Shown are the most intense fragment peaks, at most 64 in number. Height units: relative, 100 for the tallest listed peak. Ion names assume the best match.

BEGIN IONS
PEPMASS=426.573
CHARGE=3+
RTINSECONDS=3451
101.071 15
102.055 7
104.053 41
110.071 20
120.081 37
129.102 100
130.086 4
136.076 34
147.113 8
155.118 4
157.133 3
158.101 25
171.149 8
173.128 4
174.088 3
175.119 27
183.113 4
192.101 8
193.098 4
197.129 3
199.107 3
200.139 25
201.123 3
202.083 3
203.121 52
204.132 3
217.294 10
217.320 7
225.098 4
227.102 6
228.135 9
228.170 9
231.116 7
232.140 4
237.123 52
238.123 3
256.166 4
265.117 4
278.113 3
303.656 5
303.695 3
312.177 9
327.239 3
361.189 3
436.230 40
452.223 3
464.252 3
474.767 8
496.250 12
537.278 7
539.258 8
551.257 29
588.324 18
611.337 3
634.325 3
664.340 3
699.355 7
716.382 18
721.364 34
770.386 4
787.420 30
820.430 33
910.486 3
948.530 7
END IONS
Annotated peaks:
175.119: y1
232.140: y2
436.230: y4
551.257: y5
664.340: y6
721.364: y7
361.189: y7++
820.430: y8
948.530: y9
474.767: y9++
231.116: b2
312.177: b3-H2O
203.121: a2
327.239: int. VVK
104.053: imm. M
120.081: imm. F
Peptide call: MVVKVGIN(deam)GFGR (confidence 99%)
PTMs: deamidation on N8; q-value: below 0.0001; From protein: Glyceraldehyde-3-phosphate dehydrogenase (gap, A0AAX1K1K3); Location: 1-12; Species: Streptococcus mutans; Measured neutral mass: 1276.697 Da

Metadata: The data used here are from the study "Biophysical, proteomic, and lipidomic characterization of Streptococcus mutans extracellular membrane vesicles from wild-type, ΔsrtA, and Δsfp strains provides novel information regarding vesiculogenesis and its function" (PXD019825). The specimen is from Streptococcus mutans serotype C. Conditions of this sample: material: cytoplasmic membrane; medium: Terleckyj defined medium; genotype: wild type. Peptides were generated by digestion with trypsin. Note that the instrument was Q Exactive HF.